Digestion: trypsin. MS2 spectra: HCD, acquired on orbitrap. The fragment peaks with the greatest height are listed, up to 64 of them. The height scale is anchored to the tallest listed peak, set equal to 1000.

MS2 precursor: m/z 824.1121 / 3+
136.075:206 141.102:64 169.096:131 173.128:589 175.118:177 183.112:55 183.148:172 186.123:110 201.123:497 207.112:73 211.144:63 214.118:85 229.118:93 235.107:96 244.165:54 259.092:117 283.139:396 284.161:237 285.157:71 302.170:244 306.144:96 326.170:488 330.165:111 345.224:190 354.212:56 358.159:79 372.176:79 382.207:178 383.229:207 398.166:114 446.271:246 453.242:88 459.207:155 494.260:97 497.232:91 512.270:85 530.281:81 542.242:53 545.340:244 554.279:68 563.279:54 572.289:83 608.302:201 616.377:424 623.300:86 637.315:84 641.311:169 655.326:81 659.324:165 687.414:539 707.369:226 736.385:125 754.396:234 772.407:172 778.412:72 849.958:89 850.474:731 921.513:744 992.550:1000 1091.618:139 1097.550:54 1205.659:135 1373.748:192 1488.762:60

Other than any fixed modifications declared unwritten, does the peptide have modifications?
No, there is none to report.

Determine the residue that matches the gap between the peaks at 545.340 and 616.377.
The separation is 71.037, consistent with alanine (A) at residue mass 71.037.

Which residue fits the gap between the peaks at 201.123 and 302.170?
The spacing comes out at 101.047. That corresponds to threonine (T), residue mass 101.048.

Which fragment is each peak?
175.118 (y1); 345.224 (y3); 446.271 (y4); 545.340 (y5); 616.377 (y6); 687.414 (y7); 850.474 (y8); 921.513 (y9); 992.550 (y10); 1091.618 (y11); 1205.659 (y12); 1373.748 (y14); 849.958 (y17²⁺); 201.123 (b2); 302.170 (b3); 530.281 (b5); 659.324 (b6); 772.407 (b7); 736.385 (y15-NH3²⁺); 183.112 (b2-H2O); 284.161 (b3-H2O); 383.229 (b4-H2O); 512.270 (b5-H2O); 641.311 (b6-H2O); 754.396 (b7-H2O); 173.128 (a2); 141.102 (int PA-CO); 169.096 (int PA); 183.148 (int LP-CO); 186.123 (int NV-CO); 207.112 (int AY-CO); 211.144 (int LP); 214.118 (int NV); 229.118 (int VE); 235.107 (int AY); 259.092 (int EE); 283.139 (int PAN); 285.157 (int ANV); 306.144 (int AAY); 326.170 (int PID); 330.165 (int TVE); 358.159 (int VEE); 372.176 (int EEL); 382.207 (int PANV); 398.166 (int DPAN); 453.242 (int PANVA); 459.207 (int TVEE); 494.260 (int PIDPA); 608.302 (int PIDPAN); 136.075 (immonium Y)

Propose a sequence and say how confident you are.
* TVTVEELPIDPANVAAYAAVTGLR (prob. 0.99)

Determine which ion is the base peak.
The signal at m/z 992.550 corresponds to y10, namely the last 10 residues (AAYAAVTGLR), charge 1+.

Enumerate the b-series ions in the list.
b2, b3, b5, b6 and b7.